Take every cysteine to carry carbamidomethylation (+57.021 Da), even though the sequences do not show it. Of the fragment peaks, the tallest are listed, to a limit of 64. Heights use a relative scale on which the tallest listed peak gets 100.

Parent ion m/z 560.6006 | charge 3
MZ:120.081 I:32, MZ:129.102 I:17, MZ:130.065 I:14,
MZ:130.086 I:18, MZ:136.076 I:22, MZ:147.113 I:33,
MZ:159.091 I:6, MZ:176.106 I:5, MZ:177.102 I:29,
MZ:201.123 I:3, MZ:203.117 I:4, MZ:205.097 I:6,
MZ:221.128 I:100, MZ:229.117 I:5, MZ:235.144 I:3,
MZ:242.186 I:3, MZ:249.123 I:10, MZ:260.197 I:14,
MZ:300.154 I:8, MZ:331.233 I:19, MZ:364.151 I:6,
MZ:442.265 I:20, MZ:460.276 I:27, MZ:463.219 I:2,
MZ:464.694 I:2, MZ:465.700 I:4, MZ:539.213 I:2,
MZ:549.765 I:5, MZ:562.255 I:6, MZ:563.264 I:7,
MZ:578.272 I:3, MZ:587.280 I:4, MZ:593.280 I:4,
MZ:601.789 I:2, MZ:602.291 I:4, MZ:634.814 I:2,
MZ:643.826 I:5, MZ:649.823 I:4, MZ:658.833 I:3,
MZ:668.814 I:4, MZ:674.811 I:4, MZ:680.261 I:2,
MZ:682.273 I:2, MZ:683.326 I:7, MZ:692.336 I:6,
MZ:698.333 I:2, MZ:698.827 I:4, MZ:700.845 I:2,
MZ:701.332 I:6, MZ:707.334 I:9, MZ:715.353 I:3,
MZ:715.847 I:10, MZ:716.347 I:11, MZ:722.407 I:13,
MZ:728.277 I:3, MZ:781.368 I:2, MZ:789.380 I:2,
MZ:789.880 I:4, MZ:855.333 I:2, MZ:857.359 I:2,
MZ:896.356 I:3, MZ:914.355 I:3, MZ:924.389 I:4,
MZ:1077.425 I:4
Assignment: unassigned

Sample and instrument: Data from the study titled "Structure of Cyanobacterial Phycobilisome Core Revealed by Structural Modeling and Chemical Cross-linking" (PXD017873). The sample analysed here came from Synechocystis sp. PCC 6803 substr. GT-S. Sample conditions: treatment: BS3 chemical cross-linking. Protease: trypsin. Recorded on Q Exactive HF.